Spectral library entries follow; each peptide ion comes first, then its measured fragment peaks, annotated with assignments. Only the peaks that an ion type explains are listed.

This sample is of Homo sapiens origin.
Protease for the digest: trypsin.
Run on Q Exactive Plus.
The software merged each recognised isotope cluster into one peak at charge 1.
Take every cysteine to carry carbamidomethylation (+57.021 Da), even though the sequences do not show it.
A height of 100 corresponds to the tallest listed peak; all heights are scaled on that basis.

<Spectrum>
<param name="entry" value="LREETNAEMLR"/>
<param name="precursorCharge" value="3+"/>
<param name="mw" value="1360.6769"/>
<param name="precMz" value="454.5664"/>
<x>102.055 104.053 175.119 288.203 419.244 528.278 530.274 548.287 619.324 629.319 743.366</x>
<height>27 15 48 30 100 27 26 85 59 23 52</height>
<ion>"imm. E" "imm. M" "y1+" "y2+" "y3+" "b4+" "y4-H2O+" "y4+" "y5+" "b5+" "b6+"</ion>
</Spectrum>
Confidence in the match: firm

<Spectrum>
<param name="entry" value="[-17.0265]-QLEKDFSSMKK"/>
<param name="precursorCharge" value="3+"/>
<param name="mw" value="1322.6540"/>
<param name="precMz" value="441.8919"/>
<x>102.055 120.081 129.102 130.086 147.113 197.129 225.123 235.108 247.144 275.208 406.248 482.261 493.281 562.299 579.276 580.313 597.288 716.361 727.381 744.356 842.408 970.503 1081.534 1099.544 1323.661</x>
<height>8 64 50 7 11 25 8 5 7 10 12 4 38 10 7 43 44 7 18 17 4 12 18 8 100</height>
<ion>"imm. E" "imm. F" "y1-H2O+" "y1-NH3+" "y1+" "a2+" "b2+" "int(FS)" "y4++" "y2+" "y3+" "b4+" "y4+" "y5-H2O+" "b5-H2O+" "y5+" "b5+" "a6+" "y6+" "b6+" "y7+" "y8+" "y9-H2O+" "y9+" "parent+"</ion>
</Spectrum>
Confidence in the match: firm